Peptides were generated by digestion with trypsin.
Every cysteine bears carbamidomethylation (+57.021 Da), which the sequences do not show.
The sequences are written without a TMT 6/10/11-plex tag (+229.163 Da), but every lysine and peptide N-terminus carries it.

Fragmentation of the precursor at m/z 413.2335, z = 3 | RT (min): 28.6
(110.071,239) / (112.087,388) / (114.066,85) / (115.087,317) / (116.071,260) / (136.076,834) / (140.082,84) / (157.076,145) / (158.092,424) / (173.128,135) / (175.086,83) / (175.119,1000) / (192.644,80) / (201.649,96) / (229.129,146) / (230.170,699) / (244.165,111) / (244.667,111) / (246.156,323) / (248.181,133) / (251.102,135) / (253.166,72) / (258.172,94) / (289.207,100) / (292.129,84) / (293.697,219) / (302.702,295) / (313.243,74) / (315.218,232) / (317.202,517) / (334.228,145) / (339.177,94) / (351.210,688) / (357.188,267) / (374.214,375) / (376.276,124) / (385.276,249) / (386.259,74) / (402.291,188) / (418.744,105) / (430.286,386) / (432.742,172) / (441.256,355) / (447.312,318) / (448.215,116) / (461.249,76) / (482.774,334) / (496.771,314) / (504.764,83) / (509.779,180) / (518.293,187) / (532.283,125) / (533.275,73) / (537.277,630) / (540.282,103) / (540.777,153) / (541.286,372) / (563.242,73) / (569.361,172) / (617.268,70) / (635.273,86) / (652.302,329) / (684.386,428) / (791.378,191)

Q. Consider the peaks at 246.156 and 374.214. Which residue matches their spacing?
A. Gap: 128.058 | Match: glutamine (Q) | Residue mass: 128.059

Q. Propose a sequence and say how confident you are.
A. SIRDYQAR (confident)

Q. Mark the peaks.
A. 112.09 [R-NH3 immonium], 136.08 [Y immonium], 158.09 [y1-NH3], 175.12 [y1], 229.13 [y2-NH3], 230.17 [cleaved tag], 246.16 [y2], 289.21 [a1], 292.13 [int YQ], 293.70 [b3^2+], 317.20 [b1], 351.21 [b4^2+], 357.19 [y3-NH3], 374.21 [y3], 402.29 [a2], 430.29 [b2], 432.74 [b5^2+], 461.25 [y7^2+], 496.77 [b6^2+], 537.28 [y4], 569.36 [b3-NH3], 635.27 [y5-NH3], 652.30 [y5], 684.39 [b4-NH3], 791.38 [y6-NH3]

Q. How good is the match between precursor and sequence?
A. Theory gives m/z 413.2332; the error is then +0.7 ppm.

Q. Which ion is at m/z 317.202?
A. You are looking at b1 at m/z 317.202, which corresponds to the first residue (S), charge 1+.

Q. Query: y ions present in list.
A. y1, y2, y3, y4, y5 and y7.

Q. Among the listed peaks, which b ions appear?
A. b1, b2, b3, b4, b5 and b6.